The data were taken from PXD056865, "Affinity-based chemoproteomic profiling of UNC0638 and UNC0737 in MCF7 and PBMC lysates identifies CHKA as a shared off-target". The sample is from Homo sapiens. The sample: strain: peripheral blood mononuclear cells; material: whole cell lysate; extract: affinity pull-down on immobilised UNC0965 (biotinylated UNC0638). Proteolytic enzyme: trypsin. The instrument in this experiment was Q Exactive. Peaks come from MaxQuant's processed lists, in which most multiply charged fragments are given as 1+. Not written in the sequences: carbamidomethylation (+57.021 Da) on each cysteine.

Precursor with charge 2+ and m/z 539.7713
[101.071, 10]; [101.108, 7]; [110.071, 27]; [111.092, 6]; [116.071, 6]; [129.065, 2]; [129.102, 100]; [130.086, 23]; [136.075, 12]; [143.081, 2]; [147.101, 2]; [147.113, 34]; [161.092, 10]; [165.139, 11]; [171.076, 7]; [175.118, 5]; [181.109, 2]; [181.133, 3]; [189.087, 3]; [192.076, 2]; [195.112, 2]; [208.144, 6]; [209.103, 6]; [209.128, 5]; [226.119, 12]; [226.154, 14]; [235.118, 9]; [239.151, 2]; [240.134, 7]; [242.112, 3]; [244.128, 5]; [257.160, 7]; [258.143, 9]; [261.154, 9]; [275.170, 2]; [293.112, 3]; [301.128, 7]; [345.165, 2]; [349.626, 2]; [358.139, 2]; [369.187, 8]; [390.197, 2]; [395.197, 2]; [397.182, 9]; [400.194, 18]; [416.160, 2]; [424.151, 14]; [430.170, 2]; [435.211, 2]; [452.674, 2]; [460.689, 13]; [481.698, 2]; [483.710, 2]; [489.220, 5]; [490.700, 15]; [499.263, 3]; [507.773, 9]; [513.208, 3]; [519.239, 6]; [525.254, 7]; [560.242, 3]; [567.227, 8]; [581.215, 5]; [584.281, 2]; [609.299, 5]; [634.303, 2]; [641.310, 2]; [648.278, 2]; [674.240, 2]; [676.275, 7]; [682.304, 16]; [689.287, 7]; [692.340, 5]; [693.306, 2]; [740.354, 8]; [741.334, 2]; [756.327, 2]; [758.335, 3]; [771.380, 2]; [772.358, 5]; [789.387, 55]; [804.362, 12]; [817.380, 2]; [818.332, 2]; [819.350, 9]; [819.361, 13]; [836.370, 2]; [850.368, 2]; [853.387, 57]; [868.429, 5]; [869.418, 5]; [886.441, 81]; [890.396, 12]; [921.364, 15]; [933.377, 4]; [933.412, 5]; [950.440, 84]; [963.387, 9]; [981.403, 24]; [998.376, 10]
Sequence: KPPM(ox)NGYQK
Probability: 99%
Modified residues: oxidation on M4
Chemical formula: C47H75N13O14S
Precursor mass error: +0.3 ppm
Bonds covered: 8 of 8
Observed mass: 1077.528 Da
Residues the ladder does not order: none
Peak assignments: Imm-Q (101.071), a1 (101.108), y1-H2O (129.102), y1-NH3 (130.086), Imm-Y (136.075), y1 (147.113), b2-H2O (208.144), b2-NH3 (209.128), b2 (226.154), y2-H2O (257.160), y2-NH3 (258.143), y2 (275.170), PM(ox)NG internal (416.160), precursor-CH4SO++ (507.773), PPM(ox)NG internal (513.208), b5 (584.281), y5 (609.299), b6 (641.310), PPM(ox)NGY internal (676.275), y6 (756.327), y7-CH4SO (789.387), b7 (804.362), y7-NH3 (836.370), y7 (853.387), b8-CH4SO (868.429), y8-CH4SO (886.441), y8-NH3 (933.412), y8 (950.440)